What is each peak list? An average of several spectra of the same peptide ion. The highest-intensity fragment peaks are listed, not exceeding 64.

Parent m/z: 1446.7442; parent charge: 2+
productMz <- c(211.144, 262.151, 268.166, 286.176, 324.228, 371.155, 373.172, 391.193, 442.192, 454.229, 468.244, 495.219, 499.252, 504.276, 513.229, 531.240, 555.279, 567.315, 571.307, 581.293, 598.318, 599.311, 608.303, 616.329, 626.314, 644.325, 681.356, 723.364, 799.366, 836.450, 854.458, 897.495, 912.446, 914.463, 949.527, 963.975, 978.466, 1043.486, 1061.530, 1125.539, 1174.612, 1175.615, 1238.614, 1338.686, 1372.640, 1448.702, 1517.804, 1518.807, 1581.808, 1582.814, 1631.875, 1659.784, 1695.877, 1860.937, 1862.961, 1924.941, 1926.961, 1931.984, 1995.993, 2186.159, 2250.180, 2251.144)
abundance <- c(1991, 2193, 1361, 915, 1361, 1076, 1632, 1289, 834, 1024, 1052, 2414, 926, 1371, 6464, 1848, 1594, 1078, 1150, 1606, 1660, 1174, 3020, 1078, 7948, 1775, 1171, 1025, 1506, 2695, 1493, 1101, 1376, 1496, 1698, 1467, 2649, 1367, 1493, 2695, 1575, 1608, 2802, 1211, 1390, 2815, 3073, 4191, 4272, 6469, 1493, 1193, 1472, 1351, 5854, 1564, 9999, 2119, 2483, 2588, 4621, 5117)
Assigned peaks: 262.151 [y2 +SR], 391.193 [y3 +E], 504.276 [y4 +L], 978.466 [y9], 1125.539 [y10 +F], 1238.614 [y11 +L], 1581.808 [y14 +PFV], 1924.941 [y17 +N[Deamidated]DL], 1995.993 [y18 +A], 286.176 [b3 +VVS], 571.307 [b6 +IGD], 897.495 [b9 +INV], 914.463 [y9-64], 1061.530 [y10-64], 1174.612 [y11-64], 1517.804 [y14-64], 1860.937 [y17-64], 1931.984 [y18-64], 268.166 [b3-18], 373.172 [internal SIGD], 1175.615 [y11-64 13C], 1518.807 [y14-64 13C], 1582.814 [y14 13C]
Candidate peptides:
1. VVSIGDINVAN[Deamidated]DLPFVLFGGM[Oxidation]NVLESR, 90%
Mods: deamidation on N11 and oxidation on M21
Chemical formula: C129H206N32O41S
Calculated monoisotopic mass: 2891.4739 Da
Residues the ladder does not order: V1-S3, I4-D6, I7-V9, N11-L13, P14-V16, G19-V23, S26-R27

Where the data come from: The origin of the sample is Escherichia coli. Dissociation method: HCD.